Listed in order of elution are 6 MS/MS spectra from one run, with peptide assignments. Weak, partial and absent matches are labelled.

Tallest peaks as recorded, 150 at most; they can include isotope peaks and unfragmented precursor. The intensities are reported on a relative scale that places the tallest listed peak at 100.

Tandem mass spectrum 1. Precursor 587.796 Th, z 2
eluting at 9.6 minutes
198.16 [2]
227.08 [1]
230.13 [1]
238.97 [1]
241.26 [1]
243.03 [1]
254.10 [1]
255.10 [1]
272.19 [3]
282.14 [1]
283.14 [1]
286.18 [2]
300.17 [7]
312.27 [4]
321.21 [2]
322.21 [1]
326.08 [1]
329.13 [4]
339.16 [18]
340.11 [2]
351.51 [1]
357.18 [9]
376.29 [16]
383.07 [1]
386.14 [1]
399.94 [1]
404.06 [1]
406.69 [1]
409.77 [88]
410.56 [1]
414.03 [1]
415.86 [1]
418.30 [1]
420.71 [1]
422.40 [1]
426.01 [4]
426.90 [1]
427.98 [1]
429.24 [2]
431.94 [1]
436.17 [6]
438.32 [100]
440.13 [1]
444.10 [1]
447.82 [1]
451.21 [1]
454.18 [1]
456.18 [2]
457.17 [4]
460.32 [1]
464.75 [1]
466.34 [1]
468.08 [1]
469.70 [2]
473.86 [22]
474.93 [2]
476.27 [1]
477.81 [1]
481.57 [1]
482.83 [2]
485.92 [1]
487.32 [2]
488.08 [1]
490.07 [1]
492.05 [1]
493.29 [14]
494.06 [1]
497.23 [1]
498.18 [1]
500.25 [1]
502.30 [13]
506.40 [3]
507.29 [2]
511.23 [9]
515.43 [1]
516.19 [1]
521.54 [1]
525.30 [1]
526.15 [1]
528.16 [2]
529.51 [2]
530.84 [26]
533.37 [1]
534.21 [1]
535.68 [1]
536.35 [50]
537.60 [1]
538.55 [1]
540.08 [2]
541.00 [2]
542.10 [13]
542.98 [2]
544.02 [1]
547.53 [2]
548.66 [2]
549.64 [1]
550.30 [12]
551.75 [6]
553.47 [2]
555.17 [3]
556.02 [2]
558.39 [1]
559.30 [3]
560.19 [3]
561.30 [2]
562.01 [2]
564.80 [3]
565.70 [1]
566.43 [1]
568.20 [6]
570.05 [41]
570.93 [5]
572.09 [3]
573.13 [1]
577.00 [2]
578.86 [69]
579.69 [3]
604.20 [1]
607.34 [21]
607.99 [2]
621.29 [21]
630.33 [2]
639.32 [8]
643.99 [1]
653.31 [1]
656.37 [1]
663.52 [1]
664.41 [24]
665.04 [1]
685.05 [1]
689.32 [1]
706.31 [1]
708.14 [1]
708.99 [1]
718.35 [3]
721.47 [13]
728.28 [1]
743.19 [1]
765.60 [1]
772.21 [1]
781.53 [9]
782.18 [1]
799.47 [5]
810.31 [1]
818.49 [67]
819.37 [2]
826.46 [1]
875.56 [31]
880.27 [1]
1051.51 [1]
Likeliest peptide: no confident match

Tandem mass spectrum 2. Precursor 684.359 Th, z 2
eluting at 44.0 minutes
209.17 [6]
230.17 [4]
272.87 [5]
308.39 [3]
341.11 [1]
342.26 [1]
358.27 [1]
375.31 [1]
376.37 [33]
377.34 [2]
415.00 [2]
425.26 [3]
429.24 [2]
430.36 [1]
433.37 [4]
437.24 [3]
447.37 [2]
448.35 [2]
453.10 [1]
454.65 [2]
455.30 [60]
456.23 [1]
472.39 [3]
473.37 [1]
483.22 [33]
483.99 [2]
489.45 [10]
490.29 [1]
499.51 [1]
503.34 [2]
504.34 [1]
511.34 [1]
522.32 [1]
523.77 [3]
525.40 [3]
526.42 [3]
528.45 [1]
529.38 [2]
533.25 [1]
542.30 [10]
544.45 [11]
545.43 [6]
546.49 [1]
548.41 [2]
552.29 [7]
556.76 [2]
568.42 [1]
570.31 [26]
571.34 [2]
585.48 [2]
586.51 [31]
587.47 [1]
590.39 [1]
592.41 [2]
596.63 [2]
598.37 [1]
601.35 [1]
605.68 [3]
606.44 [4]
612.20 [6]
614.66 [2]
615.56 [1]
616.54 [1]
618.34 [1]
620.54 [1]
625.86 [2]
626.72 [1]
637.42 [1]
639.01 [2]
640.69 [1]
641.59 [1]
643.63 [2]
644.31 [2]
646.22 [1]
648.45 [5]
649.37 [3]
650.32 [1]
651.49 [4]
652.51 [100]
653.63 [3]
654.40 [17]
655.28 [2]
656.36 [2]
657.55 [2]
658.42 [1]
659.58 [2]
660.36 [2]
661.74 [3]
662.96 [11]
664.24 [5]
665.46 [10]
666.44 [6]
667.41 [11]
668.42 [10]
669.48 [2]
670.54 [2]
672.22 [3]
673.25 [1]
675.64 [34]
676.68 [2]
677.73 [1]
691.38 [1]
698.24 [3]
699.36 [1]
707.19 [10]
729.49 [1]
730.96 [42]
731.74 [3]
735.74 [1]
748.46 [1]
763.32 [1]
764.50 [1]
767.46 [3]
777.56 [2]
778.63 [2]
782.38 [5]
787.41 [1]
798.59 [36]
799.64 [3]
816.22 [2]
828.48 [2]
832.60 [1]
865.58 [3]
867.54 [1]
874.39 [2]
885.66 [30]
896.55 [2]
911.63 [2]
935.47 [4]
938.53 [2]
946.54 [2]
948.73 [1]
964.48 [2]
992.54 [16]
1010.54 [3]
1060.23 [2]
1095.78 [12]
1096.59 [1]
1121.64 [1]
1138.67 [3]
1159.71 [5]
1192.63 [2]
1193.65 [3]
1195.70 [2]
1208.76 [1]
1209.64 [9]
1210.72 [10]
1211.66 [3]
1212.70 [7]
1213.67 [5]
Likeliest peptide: unassigned

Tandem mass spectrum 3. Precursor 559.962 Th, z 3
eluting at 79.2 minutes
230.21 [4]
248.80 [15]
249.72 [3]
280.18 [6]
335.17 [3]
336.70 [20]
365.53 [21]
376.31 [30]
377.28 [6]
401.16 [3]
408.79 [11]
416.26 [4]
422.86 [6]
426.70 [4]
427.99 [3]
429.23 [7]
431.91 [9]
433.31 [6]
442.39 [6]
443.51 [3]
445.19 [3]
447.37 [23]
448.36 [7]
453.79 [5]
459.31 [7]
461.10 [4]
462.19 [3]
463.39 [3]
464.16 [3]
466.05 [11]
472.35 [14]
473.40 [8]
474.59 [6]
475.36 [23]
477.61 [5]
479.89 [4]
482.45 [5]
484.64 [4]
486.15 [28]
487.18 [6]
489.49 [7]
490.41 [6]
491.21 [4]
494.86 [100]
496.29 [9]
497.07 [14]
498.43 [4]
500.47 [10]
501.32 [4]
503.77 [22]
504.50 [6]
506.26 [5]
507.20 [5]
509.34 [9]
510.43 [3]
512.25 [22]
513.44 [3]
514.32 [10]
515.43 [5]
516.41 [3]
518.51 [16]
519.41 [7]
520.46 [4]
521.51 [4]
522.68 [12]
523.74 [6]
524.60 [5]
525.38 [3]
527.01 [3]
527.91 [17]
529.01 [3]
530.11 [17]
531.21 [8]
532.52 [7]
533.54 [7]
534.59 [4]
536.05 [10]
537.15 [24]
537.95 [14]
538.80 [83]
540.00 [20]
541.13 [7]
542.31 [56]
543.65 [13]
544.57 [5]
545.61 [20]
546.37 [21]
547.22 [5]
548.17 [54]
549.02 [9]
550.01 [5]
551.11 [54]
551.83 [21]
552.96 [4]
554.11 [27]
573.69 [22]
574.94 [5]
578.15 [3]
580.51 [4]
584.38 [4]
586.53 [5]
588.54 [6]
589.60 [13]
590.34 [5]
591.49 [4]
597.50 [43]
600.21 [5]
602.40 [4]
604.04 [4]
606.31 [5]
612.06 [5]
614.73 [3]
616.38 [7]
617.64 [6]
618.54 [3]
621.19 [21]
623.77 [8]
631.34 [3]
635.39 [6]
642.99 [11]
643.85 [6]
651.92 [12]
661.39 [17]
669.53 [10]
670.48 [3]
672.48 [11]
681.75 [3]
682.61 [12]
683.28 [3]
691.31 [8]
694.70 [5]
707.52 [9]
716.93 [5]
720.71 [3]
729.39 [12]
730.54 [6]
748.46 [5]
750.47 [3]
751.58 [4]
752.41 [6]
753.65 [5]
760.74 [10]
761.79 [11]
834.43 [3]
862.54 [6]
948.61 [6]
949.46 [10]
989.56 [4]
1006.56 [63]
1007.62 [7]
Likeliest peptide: unidentified

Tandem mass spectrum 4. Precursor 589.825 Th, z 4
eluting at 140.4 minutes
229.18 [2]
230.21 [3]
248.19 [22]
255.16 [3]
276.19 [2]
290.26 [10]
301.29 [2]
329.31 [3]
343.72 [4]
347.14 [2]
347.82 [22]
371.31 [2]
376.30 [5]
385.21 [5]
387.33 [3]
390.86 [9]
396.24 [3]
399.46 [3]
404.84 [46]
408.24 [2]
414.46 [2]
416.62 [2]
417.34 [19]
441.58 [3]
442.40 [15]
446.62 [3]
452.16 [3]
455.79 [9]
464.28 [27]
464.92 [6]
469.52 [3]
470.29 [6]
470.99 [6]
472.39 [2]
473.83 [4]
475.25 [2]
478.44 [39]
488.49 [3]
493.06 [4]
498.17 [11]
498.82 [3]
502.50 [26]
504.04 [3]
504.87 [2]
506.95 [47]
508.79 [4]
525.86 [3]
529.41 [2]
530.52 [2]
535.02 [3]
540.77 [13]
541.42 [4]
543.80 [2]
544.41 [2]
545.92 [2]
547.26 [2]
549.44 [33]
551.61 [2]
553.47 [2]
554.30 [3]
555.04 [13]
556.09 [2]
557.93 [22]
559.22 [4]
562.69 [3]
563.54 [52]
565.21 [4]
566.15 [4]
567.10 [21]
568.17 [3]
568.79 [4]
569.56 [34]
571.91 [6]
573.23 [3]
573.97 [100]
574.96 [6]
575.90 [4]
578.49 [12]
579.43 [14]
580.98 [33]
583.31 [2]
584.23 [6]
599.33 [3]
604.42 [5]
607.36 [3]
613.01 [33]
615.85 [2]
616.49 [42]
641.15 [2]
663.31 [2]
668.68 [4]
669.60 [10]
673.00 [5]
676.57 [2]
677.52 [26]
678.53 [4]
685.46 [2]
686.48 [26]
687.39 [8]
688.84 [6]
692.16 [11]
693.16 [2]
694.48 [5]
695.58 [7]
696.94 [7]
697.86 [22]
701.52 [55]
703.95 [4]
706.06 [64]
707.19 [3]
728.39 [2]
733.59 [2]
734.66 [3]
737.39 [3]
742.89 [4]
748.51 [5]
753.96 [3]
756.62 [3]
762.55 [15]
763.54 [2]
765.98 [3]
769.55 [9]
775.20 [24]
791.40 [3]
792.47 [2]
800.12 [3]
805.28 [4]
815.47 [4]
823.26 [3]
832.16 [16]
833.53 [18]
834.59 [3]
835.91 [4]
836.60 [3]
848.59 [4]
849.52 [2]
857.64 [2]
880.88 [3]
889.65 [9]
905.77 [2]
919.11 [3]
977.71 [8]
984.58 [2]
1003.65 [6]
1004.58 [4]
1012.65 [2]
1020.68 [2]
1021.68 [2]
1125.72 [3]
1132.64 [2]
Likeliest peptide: no confident match

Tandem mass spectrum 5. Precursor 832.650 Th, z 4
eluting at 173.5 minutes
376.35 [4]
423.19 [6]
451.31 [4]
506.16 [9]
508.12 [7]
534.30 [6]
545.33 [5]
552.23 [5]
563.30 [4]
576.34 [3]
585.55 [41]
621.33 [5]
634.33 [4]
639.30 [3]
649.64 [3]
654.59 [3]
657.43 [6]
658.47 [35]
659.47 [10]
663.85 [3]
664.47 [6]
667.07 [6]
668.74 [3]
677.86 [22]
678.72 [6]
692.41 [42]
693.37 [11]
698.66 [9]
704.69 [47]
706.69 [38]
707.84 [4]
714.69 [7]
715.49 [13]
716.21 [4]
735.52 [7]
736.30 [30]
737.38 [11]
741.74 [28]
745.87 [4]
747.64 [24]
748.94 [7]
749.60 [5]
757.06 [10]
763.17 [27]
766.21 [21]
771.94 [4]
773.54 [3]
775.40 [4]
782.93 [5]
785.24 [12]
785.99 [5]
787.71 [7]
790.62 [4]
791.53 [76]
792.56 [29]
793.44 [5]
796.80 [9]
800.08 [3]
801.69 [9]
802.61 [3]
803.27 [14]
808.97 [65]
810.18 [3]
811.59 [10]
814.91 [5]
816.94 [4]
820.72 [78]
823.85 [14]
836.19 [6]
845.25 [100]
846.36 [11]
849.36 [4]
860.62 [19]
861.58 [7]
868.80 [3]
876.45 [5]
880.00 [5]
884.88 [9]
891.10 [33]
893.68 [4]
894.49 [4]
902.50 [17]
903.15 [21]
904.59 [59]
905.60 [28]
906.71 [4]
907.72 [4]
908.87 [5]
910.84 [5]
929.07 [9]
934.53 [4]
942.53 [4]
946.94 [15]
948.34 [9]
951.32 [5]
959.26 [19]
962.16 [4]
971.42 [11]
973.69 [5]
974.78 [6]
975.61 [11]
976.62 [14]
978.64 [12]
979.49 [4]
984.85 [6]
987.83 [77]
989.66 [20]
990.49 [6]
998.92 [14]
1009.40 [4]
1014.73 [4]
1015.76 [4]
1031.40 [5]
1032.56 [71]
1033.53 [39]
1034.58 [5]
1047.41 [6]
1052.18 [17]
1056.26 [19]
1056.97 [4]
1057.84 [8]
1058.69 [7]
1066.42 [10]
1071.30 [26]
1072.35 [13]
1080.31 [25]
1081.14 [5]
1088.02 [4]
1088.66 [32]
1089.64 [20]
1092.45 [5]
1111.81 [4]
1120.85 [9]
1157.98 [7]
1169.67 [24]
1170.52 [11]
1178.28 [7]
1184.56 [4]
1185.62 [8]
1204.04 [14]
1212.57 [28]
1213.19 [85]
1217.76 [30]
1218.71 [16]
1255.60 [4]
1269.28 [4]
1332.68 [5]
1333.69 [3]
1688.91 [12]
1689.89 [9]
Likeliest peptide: no peptide assigned

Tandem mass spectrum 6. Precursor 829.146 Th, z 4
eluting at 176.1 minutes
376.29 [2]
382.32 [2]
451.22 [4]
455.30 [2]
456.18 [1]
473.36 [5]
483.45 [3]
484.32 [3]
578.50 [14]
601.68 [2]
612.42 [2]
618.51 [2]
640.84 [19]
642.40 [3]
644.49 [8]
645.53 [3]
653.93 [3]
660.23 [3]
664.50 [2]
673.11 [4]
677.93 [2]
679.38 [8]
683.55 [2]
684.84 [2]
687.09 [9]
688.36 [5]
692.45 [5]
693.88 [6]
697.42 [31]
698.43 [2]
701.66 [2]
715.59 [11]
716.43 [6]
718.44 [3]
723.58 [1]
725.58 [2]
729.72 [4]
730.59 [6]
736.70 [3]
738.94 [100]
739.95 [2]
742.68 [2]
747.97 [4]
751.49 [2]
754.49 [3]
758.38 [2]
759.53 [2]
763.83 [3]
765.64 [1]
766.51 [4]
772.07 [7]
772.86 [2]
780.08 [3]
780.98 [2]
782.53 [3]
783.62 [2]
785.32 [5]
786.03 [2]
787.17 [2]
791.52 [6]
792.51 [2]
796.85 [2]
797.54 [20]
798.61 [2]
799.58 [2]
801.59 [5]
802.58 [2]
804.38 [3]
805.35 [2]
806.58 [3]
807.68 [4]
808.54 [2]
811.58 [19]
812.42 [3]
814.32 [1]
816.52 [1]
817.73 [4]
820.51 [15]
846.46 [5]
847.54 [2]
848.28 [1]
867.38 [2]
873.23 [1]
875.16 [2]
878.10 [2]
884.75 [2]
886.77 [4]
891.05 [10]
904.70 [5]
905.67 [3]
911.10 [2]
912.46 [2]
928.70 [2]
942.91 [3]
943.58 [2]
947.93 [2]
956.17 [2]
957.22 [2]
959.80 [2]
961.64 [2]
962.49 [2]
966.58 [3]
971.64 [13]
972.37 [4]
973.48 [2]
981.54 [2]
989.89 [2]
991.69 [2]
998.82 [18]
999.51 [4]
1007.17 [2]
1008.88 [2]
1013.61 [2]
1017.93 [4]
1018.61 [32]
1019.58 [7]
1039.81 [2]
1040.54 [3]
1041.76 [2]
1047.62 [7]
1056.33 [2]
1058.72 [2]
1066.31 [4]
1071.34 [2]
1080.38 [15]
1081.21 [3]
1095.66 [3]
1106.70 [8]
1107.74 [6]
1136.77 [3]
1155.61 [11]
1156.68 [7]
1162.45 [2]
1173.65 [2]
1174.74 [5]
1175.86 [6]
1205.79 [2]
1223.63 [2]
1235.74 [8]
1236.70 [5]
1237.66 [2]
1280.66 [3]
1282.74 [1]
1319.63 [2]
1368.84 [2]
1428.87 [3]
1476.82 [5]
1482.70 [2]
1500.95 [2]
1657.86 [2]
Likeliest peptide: no confident match

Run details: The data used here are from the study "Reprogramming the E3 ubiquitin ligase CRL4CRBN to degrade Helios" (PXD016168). This one is from Homo sapiens. Digestion: trypsin. The instrument in this experiment was Orbitrap Fusion Lumos; ions were fragmented by CID. Fragment tolerance: 0.5 m/z.